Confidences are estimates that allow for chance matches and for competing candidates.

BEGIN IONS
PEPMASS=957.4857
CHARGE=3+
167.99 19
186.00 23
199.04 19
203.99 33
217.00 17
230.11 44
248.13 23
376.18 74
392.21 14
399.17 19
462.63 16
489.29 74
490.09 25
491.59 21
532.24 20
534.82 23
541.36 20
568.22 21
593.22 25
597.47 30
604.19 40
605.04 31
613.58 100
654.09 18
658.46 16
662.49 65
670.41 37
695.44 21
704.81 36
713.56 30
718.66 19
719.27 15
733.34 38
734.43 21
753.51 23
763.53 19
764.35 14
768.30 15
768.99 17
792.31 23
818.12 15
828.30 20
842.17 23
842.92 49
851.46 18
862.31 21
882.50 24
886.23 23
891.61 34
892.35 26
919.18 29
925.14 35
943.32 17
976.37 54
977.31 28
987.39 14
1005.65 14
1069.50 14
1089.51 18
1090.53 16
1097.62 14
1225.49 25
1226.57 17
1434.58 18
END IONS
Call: (+229.16)-RLS(+79.97)QETGLEISEEINEEDLK(+229.16)
Reliability: tentative
Competing matches: (+229.16)-RLSQET(+79.97)GLEISEEINEEDLK(+229.16) - tentative
Same sequence; the site is what is uncertain.
Protein's organism: Homo sapiens
Peak annotations, assuming the first: 376.18 (y1), 462.63 (b5²⁺), 489.29 (y2), 541.36 (b7²⁺), 568.22 (b3-H3PO4), 604.19 (y3), 613.58 (b9-H3PO4²⁺), 662.49 (b9²⁺), 713.56 (b11-H3PO4²⁺), 718.66 (b10²⁺), 733.34 (y4), 734.43 (y4 isotope), 753.51 (b11-H2O²⁺), 842.92 (b13-H3PO4²⁺), 862.31 (y5), 882.50 (b13-H2O²⁺), 891.61 (b13²⁺), 925.14 (prec-H3PO4³⁺), 976.37 (y6), 977.31 (y6 isotope), 1069.50 (b16²⁺), 1089.51 (y7), 1434.58 (y10)

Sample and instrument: The sample under study is from Homo sapiens. Recorded for this sample: material: liver biopsy; clinical group: chronic hepatitis C virus infection; treatment: before and after direct-acting antiviral therapy mixed in TMT plex. Instrument used: Orbitrap Fusion. Expect fragment mass errors of up to 0.5 m/z.